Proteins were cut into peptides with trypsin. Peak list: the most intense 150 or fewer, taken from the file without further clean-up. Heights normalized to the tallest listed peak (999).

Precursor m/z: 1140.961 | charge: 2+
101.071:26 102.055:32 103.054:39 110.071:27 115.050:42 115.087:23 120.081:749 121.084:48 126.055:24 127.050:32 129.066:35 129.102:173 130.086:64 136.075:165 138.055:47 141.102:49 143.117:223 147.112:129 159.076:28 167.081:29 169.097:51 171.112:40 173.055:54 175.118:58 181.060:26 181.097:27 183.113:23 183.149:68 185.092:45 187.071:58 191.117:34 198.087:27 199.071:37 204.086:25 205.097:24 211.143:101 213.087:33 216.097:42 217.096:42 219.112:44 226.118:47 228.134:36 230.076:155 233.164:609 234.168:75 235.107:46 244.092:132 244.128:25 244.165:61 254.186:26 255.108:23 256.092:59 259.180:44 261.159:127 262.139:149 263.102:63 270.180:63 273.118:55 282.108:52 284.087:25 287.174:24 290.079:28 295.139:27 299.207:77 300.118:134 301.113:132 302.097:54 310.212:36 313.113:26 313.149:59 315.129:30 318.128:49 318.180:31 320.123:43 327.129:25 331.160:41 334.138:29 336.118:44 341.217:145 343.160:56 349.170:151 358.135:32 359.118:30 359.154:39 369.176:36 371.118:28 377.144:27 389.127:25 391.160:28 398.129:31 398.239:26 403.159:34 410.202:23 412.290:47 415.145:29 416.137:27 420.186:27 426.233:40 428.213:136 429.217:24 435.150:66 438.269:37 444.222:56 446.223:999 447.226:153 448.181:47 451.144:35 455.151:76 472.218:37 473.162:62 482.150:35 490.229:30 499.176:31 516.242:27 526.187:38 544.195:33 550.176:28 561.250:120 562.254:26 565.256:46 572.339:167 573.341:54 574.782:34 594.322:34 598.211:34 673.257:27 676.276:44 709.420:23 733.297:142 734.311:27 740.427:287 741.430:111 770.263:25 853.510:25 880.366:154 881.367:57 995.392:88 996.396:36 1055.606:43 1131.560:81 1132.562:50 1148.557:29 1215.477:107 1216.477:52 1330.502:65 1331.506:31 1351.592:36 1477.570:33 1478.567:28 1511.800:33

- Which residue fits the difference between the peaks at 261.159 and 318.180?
  A residue mass of 57.021, that of glycine (G), matches the observed gap of 57.021.

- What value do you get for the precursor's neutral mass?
  2279.907 Da, obtained as 2 × (m/z − 1.00728).

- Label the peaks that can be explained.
  147.112 y1 +K, 262.139 y2 +D, 349.170 y3 +S, 446.223 y4 +P, 561.250 y5 +D, 676.276 y6 +D, 733.297 y7 +G, 880.366 y8 +F, 995.392 y9 +D, 1215.477 y11 +GY, 1330.502 y12 +D, 1477.570 y13 +F, 261.159 b2 +FI, 318.180 b3 +G, 490.229 b5 +GD, 129.102 y1-H2O, 130.086 y1-NH3, 244.128 y2-H2O, 331.160 y3-H2O, 428.213 y4-H2O, 472.218 b5-H2O, 233.164 a2, 101.071 internal AG-CO, 115.050 internal GG, 129.066 internal AG, 143.117 internal IG-CO, 159.076 internal DA-CO, 167.081 internal PS-H2O, 171.112 internal IG, 173.055 internal GD, 185.092 internal PS, 187.071 internal DA, 191.117 internal AF-CO, 205.097 internal FG, 213.087 internal DP, 219.112 internal AF, 228.134 internal IGG, 230.076 internal GGD, 235.107 internal FD-CO, 244.092 internal GDA, 263.102 internal FD, 282.108 internal DPS-H2O, 300.118 internal DPS, 301.113 internal GGDA, 315.129 internal AGDA, 320.123 internal FDG, 334.138 internal DAF, 336.118 internal DGY, 343.160 internal IGGD, 359.118 internal DAGD, 391.160 internal GDAF, 415.145 internal DDPS, 435.150 internal DFGD, 451.144 internal DGYD, 120.081 imm(F), 136.075 imm(Y), 121.084 imm(F) 13C, 234.168 a2 13C, 429.217 y4-H2O 13C, 447.226 y4 13C, 562.254 y5 13C, 881.367 y8 13C, 996.396 y9 13C, 1216.477 y11 13C, 1331.506 y12 13C, 1478.567 y13 13C

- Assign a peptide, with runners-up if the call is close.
  FIGGDAGDAFDGYDFGDDPSDK
Match probability: 0.99

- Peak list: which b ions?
  b2, b3 and b5.

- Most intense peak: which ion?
  m/z 446.223 corresponds to y4, i.e. the last 4 residues (PSDK), charge 1+.

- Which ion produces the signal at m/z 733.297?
  m/z 733.297 is identified as y7, representing the last 7 residues (GDDPSDK), charge 1+.